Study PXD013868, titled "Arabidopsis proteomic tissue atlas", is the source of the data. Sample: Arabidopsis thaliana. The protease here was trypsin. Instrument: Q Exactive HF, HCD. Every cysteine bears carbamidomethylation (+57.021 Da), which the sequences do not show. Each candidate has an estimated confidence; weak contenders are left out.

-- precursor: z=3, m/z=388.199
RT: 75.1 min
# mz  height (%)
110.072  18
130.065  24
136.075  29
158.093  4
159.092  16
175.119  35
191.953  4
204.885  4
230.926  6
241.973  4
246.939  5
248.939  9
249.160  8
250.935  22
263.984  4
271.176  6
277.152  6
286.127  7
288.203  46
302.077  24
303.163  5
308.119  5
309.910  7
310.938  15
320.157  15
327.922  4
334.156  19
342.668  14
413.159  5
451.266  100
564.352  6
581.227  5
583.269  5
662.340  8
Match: GMHSWLYLR (confidence 99%)
Chemical formula: C54H79N15O12S | Intensity explained: 59% | Backbone bonds with an ion: 5 of 8 | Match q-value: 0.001 | Observed mass: 1161.575 Da | Order not shown by the fragments: G1-S4
Assigned peaks:
* 451.266 = y3
* 288.203 = y2
* 175.119 = y1
* 136.075 = Imm-Y
* 110.072 = Imm-H
* 159.092 = Imm-W
* 249.160 = int(LY-CO)
* 564.352 = y4
* 277.152 = int(LY)
* 271.176 = y2-NH3
* 581.227 = b5-H2O
* 308.119 = b3-H2O
* 413.159 = b4
* 158.093 = y1-NH3